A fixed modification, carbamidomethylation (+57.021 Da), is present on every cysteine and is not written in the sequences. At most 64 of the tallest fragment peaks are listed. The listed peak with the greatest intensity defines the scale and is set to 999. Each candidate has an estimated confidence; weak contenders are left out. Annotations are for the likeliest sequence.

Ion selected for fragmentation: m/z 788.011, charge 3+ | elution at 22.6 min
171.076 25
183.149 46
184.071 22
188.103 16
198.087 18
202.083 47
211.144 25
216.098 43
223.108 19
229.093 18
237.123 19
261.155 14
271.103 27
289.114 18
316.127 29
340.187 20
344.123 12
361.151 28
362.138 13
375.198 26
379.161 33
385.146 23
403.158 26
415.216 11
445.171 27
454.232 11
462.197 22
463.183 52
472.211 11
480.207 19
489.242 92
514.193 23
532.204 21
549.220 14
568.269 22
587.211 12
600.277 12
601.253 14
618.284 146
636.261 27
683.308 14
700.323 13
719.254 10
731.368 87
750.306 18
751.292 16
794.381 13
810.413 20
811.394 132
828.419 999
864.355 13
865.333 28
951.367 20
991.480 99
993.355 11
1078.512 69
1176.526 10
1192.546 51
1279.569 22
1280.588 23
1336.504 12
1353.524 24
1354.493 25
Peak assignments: y7 = 828.419 | y5 = 618.284 | y7-17 = 811.394 | y8 = 991.480 | y4 = 489.242 | y6 = 731.368 | y9 = 1078.512 | b4-17 = 463.183 | y10 = 1192.546 | SN internal = 202.083 | PL-28 internal = 183.149 | b2 = 216.098 | b3 = 379.161 | SNN internal = 316.127 | b8-17 = 865.333 | b3-18 = 361.151 | SSN-18 internal = 271.103 | b6-18 = 636.261 | SSNN internal = 403.158 | y3 = 375.198 | PL internal = 211.144 | b13-18 = 1353.524 | b4-18 = 462.197 | PLENN internal = 568.269 | SN-18 internal = 184.071 | y7-18 = 810.413 | b9-18 = 951.367 | PLE internal = 340.187 | b4 = 480.207 | b7-18 = 750.306 | b2-18 = 198.087 | SSN internal = 289.114 | NN internal = 229.093 | b7-17 = 751.292 | y3(2+) = 188.103 | y5-17 = 601.253 | y2 = 261.155 | b8-18 = 864.355 | b3-17 = 362.138 | y5-18 = 600.277 | PLEN internal = 454.232 | y4-17 = 472.211
Top hit: QSYTSSNNSNSNSYPLENNNK, 0.99
Explained intensity: 87%
Protein's organism: Sordaria macrospora
Observed mass: 2361.011 Da
Order taken from the database: Q1-S2, S5-S11, N20-K21

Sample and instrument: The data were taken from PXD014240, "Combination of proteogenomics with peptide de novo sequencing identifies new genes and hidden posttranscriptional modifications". Species sampled: Sordaria macrospora. Proteins were subjected to digestion with trypsin.